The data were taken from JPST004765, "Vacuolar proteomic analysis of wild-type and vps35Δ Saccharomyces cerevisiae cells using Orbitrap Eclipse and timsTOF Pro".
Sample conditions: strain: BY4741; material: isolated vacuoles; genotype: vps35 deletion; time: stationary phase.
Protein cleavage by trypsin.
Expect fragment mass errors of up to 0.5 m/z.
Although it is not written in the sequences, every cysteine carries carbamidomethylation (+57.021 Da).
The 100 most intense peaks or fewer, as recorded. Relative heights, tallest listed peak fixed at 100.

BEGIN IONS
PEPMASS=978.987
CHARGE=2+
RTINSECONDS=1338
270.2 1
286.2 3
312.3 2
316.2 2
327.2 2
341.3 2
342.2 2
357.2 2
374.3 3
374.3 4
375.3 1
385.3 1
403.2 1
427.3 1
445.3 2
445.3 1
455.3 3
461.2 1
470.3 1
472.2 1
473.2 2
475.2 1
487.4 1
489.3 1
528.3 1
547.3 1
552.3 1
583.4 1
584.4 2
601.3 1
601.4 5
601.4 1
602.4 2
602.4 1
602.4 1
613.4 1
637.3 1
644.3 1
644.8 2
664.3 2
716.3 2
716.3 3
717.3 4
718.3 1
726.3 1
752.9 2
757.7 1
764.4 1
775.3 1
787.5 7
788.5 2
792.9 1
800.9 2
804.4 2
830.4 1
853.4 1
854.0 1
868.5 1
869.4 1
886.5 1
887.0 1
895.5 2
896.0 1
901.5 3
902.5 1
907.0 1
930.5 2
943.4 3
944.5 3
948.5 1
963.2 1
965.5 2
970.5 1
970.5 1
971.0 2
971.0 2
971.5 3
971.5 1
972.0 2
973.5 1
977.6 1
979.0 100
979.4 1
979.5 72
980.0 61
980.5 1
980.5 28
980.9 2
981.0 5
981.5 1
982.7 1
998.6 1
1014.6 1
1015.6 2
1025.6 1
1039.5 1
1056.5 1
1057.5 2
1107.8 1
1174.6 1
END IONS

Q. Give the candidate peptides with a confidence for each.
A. PASTDEDNLLNWNLNLK
Conf.: 99%

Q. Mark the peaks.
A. 787.5 (y6), 601.4 (y5), 374.3 (y3), 943.4 (b9), 716.3 (b7), 901.5 (y7), 788.5 (y6+i), 584.4 (y5-NH3), 357.2 (b4), 930.5 (y16^2), 800.9 (y13^2), 601.3 (b6), 472.2 (b5), 1014.6 (y8), 830.4 (b8), 487.4 (y4), 902.5 (y7+i), 1056.5 (b10), 1039.5 (b10-NH3), 375.3 (y3+i), 470.3 (y4-NH3)

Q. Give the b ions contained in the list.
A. b4, b5, b6, b7, b8, b9 and b10.

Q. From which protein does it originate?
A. Vacuolar membrane protein PEP3 (PEP3, P27801), residues 460 to 476.